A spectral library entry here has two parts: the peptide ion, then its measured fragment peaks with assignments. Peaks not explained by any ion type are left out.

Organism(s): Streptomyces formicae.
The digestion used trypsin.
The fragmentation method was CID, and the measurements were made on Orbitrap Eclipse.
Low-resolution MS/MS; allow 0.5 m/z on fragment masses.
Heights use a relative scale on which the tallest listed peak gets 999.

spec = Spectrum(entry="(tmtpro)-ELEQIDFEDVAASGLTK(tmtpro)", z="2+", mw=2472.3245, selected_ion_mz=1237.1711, peak_list=[(451.3,221,"y_1"),(552.4,339,"y_2"),(676.4,281,"b_3"),(722.5,288,"y_4"),(804.5,423,"b_4"),(805.5,231,"b_4 isotope"),(809.5,487,"y_5"),(810.5,291,"y_5 isotope"),(880.6,529,"y_6"),(881.6,319,"y_6 isotope"),(917.6,476,"b_5"),(918.6,283,"b_5 isotope"),(951.6,657,"y_7"),(952.6,418,"y_7 isotope"),(1032.6,999,"b_6"),(1033.6,736,"b_6 isotope"),(1050.7,603,"y_8"),(1051.7,470,"y_8 isotope"),(1165.7,361,"y_9"),(1166.6,303,"y_9 isotope"),(1308.7,313,"b_8"),(1423.7,678,"b_9"),(1441.8,555,"y_11"),(1522.8,439,"b_10"),(1556.8,356,"y_12"),(1593.8,369,"b_11"),(1664.8,292,"b_12")])
Conf.: 99%